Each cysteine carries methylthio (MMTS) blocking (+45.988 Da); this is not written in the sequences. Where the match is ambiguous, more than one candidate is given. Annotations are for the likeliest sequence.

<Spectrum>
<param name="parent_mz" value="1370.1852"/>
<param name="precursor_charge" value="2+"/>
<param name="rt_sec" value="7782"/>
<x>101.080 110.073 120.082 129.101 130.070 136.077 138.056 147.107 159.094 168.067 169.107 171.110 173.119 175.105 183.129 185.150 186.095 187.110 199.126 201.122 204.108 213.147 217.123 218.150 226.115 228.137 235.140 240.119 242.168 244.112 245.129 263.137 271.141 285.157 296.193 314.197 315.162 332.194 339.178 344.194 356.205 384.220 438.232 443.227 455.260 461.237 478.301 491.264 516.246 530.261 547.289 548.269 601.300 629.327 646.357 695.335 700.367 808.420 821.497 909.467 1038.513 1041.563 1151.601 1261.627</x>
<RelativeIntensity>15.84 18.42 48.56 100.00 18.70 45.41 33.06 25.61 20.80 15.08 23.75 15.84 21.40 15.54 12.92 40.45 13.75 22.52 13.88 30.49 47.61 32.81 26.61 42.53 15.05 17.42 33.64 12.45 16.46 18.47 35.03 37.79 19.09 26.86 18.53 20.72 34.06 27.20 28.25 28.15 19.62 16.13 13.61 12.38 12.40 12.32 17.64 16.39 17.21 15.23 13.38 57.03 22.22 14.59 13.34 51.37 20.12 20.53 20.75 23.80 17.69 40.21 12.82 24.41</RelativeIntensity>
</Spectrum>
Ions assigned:
- 332.19: y3
- 461.24: y4
- 548.27: y5
- 695.34: y6
- 808.42: y7
- 909.47: y8
- 1038.51: y9
- 1151.60: y10
- 263.14: b2
- 646.36: b6
- 129.10: y1-H2O
- 187.11: y2-NH3
- 315.16: y3-NH3
- 443.23: y4-H2O
- 530.26: y5-H2O
- 245.13: b2-H2O
- 344.19: b3-H2O
- 516.25: b5-NH3
- 629.33: b6-NH3
- 700.37: b7-NH3
- 235.14: a2
- 228.14: internal NL
- 271.14: internal VGN
- 285.16: internal GNL
- 120.08: imm. F
- 136.08: imm. Y
- 159.09: imm. W
ID: VYVGNLAWSVDQQQLETLFSEQGK [strong, 90%]
Elemental formula: C123H187N31O40
Intensity explained: 49%
Bonds covered: 10 of 23
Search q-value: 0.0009
Observed mass: 2738.356 Da

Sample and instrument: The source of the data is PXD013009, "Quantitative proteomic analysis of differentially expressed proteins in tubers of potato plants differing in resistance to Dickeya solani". Source organism: Solanum tuberosum. Sample details: material: tuber tissue. The digesting enzyme was trypsin. MS instrument: Q Exactive.